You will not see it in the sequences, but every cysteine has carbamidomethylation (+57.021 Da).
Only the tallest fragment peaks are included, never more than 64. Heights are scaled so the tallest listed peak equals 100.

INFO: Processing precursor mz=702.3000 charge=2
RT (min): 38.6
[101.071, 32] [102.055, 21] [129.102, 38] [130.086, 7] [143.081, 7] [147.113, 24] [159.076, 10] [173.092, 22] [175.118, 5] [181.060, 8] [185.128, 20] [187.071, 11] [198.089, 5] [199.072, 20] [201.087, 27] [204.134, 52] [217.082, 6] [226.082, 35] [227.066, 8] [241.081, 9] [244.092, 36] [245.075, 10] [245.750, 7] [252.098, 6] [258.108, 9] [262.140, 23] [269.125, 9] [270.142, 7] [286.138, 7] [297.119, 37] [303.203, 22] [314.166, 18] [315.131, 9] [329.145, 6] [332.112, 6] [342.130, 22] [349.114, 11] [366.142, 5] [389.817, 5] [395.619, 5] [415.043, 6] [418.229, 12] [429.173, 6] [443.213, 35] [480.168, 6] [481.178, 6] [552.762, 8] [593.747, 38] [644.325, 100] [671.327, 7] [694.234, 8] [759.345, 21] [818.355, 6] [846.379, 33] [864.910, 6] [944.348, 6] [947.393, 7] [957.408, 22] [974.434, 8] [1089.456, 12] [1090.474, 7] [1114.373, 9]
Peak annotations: y1 at 147.113 | y2 at 204.134 | y3 at 303.203 | y4 at 418.229 | y6 at 644.325 | y7 at 759.345 | y8 at 846.379 | y9 at 974.434 | y10 at 1089.456 | b2 at 244.092 | b3 at 315.131 | y1-H2O at 129.102 | y1-NH3 at 130.086 | y9-NH3 at 957.408 | b2-H2O at 226.082 | b2-NH3 at 227.066 | b3-H2O at 297.119 | a1 at 102.055 | AD-CO internal at 159.076 | AD internal at 187.071 | ED-CO internal at 217.082 | ED internal at 245.075 | DPE internal at 342.130 | NADQ internal at 429.173 | immonium Q at 101.071
Peptide call: ENADQSDPEDVGK (99%)
Modifications: none
Precursor error: +0.4 ppm
Explained intensity: 60%
Bonds covered: 10 of 12
From protein: Tudor domain-containing protein 1 (TDRD1, Q9BXT4)
Measured neutral mass: 1402.585 Da
Order not shown by the fragments: E1-N2, P8-E9

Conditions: Material from Homo sapiens was analysed. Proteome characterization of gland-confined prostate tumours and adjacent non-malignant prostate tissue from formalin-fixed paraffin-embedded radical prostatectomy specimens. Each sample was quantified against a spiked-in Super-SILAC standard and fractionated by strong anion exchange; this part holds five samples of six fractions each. Conditions of this sample: material: prostate tissue, formalin-fixed paraffin-embedded; method: Super-SILAC spike-in standard, SAX fractionation, Q Exactive; extract: whole cell protein extract, FASP digest. Protease: trypsin. Fragmentation: HCD.